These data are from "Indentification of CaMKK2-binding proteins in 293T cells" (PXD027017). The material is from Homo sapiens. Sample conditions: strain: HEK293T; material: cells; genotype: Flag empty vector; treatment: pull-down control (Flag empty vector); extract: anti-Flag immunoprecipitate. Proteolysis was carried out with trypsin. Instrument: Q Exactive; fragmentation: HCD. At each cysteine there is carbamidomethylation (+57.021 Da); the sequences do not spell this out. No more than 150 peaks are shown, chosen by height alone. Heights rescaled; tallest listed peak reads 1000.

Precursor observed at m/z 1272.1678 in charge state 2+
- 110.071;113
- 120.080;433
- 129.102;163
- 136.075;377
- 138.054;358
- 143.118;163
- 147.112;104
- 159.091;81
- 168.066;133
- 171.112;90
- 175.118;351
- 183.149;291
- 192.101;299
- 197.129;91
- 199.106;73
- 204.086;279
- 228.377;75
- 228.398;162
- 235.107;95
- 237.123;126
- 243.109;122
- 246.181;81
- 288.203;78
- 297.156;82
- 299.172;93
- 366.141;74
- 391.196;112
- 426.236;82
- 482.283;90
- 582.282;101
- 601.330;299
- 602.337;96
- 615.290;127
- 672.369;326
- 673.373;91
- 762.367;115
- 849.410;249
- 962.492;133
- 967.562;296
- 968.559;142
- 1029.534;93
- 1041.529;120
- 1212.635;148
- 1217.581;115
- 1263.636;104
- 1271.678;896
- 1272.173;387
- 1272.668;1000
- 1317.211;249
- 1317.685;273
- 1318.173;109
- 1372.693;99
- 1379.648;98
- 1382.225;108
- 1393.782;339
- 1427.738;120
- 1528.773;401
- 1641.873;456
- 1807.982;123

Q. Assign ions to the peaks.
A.
y(1) 147.112
y(2) 246.181
y(7) 849.410
y(8) 962.492
y(10) 1212.635
y(12) 1427.738
y(13) 1528.773
y(14) 1641.873
b(2) 171.112
b(3) 299.172
y(1)-H2O 129.102
a(2) 143.118
precursor-NH3^2+ 1263.636
int NYL 391.196
immonium H 110.071
immonium Y 136.075

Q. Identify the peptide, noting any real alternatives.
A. GLQNYLNVITTNHILSNCELVK (confidence 0.99)